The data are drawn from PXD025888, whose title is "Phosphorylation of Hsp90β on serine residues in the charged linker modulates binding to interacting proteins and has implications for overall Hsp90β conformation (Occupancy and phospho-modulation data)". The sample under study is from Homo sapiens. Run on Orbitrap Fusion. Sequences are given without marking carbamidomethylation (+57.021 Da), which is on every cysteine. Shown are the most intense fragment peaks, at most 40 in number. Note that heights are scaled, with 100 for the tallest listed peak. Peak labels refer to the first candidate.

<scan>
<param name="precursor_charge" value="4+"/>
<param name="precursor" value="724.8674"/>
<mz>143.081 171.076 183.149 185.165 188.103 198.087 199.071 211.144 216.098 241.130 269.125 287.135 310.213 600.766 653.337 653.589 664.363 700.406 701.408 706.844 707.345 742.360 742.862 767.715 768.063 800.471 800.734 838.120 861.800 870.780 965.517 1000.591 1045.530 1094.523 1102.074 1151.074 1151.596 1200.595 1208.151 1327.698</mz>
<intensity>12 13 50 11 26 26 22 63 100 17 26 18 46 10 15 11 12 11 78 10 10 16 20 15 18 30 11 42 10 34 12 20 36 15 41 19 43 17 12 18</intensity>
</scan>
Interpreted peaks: nothing assigned
Sequence: none found